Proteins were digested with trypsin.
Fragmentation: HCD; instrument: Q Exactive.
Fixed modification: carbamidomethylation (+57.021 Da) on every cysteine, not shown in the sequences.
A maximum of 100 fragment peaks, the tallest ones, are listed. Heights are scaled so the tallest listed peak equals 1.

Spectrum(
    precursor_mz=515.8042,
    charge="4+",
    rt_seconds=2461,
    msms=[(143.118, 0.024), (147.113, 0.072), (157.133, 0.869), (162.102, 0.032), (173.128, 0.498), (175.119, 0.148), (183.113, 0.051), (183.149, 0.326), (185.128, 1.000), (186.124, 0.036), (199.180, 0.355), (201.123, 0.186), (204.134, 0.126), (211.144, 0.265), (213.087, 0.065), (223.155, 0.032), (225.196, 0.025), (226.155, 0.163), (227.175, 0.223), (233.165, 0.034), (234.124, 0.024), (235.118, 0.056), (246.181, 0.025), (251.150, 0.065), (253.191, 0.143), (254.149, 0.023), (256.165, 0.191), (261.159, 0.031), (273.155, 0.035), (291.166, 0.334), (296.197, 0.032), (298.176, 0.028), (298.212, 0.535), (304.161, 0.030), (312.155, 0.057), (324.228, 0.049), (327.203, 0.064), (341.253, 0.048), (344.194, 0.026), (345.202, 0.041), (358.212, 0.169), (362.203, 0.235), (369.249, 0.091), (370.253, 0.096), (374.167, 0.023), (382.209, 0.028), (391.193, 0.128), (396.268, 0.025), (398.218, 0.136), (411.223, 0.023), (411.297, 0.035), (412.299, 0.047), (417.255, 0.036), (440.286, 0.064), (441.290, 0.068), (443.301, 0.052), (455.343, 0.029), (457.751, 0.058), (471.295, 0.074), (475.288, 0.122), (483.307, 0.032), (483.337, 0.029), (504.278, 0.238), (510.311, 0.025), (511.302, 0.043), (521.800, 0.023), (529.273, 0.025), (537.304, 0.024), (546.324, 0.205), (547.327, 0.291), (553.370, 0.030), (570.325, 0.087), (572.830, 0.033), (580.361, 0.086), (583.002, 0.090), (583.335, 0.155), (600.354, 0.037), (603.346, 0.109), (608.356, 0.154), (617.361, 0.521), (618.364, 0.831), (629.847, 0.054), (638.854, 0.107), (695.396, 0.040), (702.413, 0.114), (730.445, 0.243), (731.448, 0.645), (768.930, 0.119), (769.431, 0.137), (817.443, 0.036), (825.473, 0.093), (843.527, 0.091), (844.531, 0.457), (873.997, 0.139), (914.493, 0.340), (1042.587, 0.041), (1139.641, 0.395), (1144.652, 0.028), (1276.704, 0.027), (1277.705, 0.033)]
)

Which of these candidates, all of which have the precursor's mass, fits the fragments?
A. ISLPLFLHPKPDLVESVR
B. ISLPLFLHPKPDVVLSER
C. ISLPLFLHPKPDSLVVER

Best fit: B

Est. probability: 99%
Peaks accounted for: 175.119 y1; 304.161 y2; 391.193 y3; 504.278 y4; 603.346 y5; 702.413 y6; 817.443 y7; 914.493 y8; 457.751 y8^2+; 1042.587 y9; 521.800 y9^2+; 1139.641 y10; 570.325 y10^2+; 1276.704 y11; 638.854 y11^2+; 695.396 y12^2+; 768.930 y13^2+; 825.473 y14^2+; 873.997 y15^2+; 583.002 y15^3+; 201.123 b2; 374.167 y3-NH3; 629.847 y11-H2O^2+; 183.113 b2-H2O; 296.197 b3-H2O; 173.128 a2; 511.302 prec-H2O^4+; 298.176 internal-SLP; 312.155 internal-PDV; 324.228 internal-LPL; 358.212 internal-PLF; 398.218 internal-FLH; 411.223 internal-PDVV; 471.295 internal-LPLF; 537.304 internal-PKPDV; 608.356 internal-PLFLH; 583.335 y15^3+ isotope; 769.431 y13^2+ isotope; 1277.705 y11 isotope
Likely co-fragmented peptide: ALLLAALASGK, charge 2, m/z 514.33; its peaks: 147.113 y1; 185.128 b2; 204.134 y2; 291.166 y3; 298.212 b3; 362.203 y4; 411.297 b4; 475.288 y5; 546.324 y6; 553.370 b6; 617.361 y7; 730.445 y8; 843.527 y9